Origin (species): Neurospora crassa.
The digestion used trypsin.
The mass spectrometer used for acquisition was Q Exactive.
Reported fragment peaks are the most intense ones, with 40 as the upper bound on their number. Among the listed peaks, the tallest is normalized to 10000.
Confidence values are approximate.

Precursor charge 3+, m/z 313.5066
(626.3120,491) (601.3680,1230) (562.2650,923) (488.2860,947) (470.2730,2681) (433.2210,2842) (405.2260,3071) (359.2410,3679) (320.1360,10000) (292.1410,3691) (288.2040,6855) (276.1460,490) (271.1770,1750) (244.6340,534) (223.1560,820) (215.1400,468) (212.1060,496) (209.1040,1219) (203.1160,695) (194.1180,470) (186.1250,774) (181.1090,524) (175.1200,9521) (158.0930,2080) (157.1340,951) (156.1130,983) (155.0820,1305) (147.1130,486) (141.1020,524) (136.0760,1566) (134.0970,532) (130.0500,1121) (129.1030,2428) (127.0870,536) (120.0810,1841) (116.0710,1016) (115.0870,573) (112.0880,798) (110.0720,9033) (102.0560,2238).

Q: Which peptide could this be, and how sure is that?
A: EAHIEALR
How sure: 99%

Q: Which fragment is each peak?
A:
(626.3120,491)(none) (601.3680,1230)(y5) (562.2650,923)(b5-H2O) (488.2860,947)(y4) (470.2730,2681)(y4-H2O) (433.2210,2842)(b4-H2O) (405.2260,3071)(none) (359.2410,3679)(y3) (320.1360,10000)(b3-H2O) (292.1410,3691)(none) (288.2040,6855)(y2) (276.1460,490)(none) (271.1770,1750)(y2-NH3) (244.6340,534)(none) (223.1560,820)(none) (215.1400,468)(none) (212.1060,496)(none) (209.1040,1219)(internal-AH) (203.1160,695)(none) (194.1180,470)(none) (186.1250,774)(none) (181.1090,524)(internal-AH-CO) (175.1200,9521)(y1) (158.0930,2080)(y1-NH3) (157.1340,951)(none) (156.1130,983)(none) (155.0820,1305)(none) (147.1130,486)(none) (141.1020,524)(none) (136.0760,1566)(none) (134.0970,532)(none) (130.0500,1121)(none) (129.1030,2428)(none) (127.0870,536)(none) (120.0810,1841)(none) (116.0710,1016)(none) (115.0870,573)(none) (112.0880,798)(immonium R-NH3) (110.0720,9033)(immonium H) (102.0560,2238)(a1).

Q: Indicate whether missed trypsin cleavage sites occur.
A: The peptide contains none.

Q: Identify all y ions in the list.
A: y1, y2, y3, y4 and y5.

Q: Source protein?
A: Acyl-CoA synthetase (NCU04380, Q7RZ92), residues 232 to 239.

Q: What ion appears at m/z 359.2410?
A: The ion y3 accounts for m/z 359.2410: the last 3 residues (ALR), charge 1+.